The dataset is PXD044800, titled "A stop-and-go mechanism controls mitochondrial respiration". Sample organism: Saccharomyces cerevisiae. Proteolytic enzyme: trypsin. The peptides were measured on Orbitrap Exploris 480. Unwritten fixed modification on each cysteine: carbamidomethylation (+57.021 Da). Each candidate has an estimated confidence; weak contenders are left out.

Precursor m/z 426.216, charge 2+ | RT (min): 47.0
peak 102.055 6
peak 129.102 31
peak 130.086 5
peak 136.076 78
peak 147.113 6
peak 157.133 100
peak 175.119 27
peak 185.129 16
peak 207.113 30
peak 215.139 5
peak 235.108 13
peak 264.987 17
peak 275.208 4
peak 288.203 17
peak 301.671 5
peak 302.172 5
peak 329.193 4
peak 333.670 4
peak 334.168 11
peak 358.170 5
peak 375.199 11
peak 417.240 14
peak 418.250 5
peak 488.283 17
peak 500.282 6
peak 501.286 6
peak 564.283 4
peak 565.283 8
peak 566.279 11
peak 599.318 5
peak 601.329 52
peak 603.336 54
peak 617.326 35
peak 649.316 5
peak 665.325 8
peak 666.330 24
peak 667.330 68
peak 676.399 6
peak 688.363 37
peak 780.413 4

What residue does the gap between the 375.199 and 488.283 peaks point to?
The peaks are 113.084 apart, matching leucine or isoleucine (L/I) with residue mass 113.084.

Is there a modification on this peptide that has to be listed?
No, there is none to report.

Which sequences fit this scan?
YAELAER
ID confidence: confident

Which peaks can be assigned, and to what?
175.119 = y1 +R, 375.199 = y3 +AE, 488.283 = y4 +L, 617.326 = y5 +E, 688.363 = y6 +A, 235.108 = b2 +YA, 358.170 = y3-NH3, 599.318 = y5-H2O, 207.113 = a2, 102.055 = immonium E, 136.076 = immonium Y

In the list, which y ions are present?
y1, y3, y4, y5 and y6.

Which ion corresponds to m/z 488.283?
At m/z 488.283 the ion is y4, which denotes the last 4 residues (LAER), charge 1+.

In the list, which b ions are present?
b2.

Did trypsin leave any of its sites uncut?
Zero missed sites.